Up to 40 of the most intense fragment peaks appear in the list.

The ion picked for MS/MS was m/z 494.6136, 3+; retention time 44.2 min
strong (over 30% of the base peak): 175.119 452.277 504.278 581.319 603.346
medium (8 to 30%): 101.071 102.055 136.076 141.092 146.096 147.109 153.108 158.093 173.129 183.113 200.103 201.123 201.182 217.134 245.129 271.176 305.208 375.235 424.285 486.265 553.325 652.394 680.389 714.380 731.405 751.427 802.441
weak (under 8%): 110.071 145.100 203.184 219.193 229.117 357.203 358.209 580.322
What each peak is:
y1 175.119
y3 375.235
y4 504.278
y5 603.346
y6 731.405
y7 802.441
b1 452.277
b2 581.319
b3 680.389
b4 751.427
y1-NH3 158.093
y2-NH3 271.176
y3-NH3 358.209
y4-H2O 486.265
y6-NH3 714.380
y6-H2O++ 357.203
a1 424.285
a2 553.325
a3 652.394
int. SL-CO 173.129
int. SL-H2O 183.113
int. AQ 200.103
int. SL 201.123
int. EV 229.117
Q immonium 101.071
E immonium 102.055
Match: [iTRAQ8plex]-FEVAQVESLR (prob. 0.99)
Modified residues: an iTRAQ 8-plex tag on the N-terminus; Monoisotopic mass: 1480.8192 Da; Precursor mass error: -0.2 ppm; Share of listed intensity explained: 79%; Backbone bonds with an ion: 8 of 9; Neutral mass: 1480.819 Da

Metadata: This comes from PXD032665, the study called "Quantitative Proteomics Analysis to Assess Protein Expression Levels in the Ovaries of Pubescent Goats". Material from Capra hircus was analysed. Sample conditions: strain: Anhui white goat; material: ovary; itraq mix: prepubertal and pubertal ovaries. Protein cleavage by trypsin. The instrument used was Q Exactive HF.